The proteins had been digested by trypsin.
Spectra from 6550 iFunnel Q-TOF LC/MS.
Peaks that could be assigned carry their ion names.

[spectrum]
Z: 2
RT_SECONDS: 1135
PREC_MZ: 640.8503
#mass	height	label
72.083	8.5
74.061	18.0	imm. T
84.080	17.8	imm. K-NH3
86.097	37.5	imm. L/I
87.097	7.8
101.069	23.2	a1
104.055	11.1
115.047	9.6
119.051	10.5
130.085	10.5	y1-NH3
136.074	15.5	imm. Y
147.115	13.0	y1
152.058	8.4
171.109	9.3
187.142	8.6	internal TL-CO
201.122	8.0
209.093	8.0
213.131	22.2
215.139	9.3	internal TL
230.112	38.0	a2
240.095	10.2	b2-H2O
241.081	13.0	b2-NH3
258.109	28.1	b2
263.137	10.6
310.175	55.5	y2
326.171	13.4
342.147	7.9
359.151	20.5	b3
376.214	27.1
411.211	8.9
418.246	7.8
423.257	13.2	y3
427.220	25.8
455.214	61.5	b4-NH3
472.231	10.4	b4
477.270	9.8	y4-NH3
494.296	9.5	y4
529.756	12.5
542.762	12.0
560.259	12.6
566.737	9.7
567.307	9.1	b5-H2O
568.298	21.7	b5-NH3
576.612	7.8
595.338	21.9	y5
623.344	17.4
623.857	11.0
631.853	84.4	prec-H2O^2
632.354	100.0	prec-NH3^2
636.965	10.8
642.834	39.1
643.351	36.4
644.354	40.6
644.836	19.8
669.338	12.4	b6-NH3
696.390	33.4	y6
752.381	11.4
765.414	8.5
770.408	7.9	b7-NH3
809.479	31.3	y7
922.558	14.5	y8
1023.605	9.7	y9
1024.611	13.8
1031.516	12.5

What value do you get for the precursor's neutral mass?
1279.686 Da, i.e. (m/z − 1.00728) × 2.

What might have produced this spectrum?
  QETLLTTAIYK [confident]

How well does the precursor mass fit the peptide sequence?
The m/z should be 640.8585 in theory, so the error is -12.7 ppm.

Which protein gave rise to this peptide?
Arginine deiminase (arcA, Q88P52), residues 187 to 197.

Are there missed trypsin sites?
None.

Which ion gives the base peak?
mz=632.354; ion=prec-NH3^2; description=the whole peptide after loss of ammonia